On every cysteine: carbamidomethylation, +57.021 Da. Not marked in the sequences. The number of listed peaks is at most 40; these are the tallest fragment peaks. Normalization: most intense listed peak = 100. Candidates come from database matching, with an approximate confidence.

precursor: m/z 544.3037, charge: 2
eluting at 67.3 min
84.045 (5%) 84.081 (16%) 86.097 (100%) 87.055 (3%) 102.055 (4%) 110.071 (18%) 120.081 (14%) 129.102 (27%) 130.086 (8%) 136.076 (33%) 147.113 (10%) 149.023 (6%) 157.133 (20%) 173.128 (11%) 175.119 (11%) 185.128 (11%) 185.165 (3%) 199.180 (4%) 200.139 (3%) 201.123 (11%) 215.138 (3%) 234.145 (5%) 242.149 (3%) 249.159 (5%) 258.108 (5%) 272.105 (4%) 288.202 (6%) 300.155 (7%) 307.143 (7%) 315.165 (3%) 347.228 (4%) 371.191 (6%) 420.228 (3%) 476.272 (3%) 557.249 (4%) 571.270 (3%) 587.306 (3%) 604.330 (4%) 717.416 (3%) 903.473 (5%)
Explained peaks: 84.05 is imm E-18; 84.08 is imm K-17; 86.10 is imm L/I; 102.06 is imm E; 129.10 is y1-18; 130.09 is y1-17; 147.11 is y1; 157.13 is a2; 173.13 is internal LS-28; 185.13 is b2; 201.12 is internal LS; 234.15 is y2; 242.15 is internal IQ; 258.11 is internal QE; 300.16 is b3; 347.23 is y3; 371.19 is b4; 476.27 is y4; 587.31 is y5-17; 604.33 is y5; 717.42 is y6; 903.47 is y8
Rank 1: LADAIQELSK
Estimated probability: 0.99
Not ruled out: none found
PTMs: none
Elemental formula: C47H82N12O17
Error: +0.7 ppm
Backbone bonds with an ion: 8 of 9
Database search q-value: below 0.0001
Order taken from the database: L1-A2

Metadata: The biological material was derived from Schistosoma mansoni. The peptides come from proteins digested with trypsin.